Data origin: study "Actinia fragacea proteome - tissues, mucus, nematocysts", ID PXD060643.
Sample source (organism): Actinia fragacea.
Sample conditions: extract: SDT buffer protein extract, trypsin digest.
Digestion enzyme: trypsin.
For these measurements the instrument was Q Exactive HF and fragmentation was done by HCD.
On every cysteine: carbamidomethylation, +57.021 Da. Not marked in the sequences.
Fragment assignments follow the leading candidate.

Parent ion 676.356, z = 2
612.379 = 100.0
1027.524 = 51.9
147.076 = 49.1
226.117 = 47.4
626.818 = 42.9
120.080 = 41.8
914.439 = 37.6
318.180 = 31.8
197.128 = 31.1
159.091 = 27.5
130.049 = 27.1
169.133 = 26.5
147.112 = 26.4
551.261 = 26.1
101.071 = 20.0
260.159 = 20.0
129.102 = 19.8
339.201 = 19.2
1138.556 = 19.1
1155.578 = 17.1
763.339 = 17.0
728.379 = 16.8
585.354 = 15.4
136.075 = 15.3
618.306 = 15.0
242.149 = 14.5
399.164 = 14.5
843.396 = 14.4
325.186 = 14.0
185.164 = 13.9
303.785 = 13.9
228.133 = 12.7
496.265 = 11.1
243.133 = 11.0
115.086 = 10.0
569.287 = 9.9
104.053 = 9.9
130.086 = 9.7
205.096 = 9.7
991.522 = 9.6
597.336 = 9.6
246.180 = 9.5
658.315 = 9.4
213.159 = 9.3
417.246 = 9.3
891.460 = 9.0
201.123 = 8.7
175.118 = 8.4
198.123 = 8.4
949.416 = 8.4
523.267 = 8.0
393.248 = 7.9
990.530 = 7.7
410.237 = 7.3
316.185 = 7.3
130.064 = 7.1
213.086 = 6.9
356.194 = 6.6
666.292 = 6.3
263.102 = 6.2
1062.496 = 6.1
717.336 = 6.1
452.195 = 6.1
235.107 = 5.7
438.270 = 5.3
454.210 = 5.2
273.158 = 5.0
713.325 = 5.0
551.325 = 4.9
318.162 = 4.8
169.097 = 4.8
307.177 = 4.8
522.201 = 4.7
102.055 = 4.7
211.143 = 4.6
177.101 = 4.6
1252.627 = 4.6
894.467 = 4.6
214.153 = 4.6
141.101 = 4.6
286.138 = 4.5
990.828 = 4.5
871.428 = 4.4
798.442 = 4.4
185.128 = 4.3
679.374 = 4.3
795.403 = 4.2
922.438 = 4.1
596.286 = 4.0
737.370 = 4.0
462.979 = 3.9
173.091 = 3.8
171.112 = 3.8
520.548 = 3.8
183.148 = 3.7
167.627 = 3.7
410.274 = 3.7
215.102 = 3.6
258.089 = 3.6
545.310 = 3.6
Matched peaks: 1027.52 y9, 626.82 y11++, 120.08 immonium F, 914.44 y8, 197.13 b2, 169.13 a2, 147.11 y1, 101.07 immonium Q, 129.10 y1-H2O, 339.20 internal PQL, 1138.56 y10-NH3, 1155.58 y10, 728.38 y6, 618.31 y11-NH3++, 843.40 y7, 325.19 b3, 569.29 y10-H2O++, 104.05 immonium M, 130.09 y1-NH3, 597.34 y5, 246.18 y2, 393.25 y3, 410.24 internal PQLA, 438.27 b4, 307.18 b3-H2O, 1252.63 y11, 410.27 a4
Candidate: VPQLADMGFFVK (prob. 99%)
Chemical formula: C64H98N14O16S
Calculated mass: 1350.7006 Da
Cleavages seen: 10 of 11
Neutral mass: 1350.697 Da
Order not shown by the fragments: G8-F9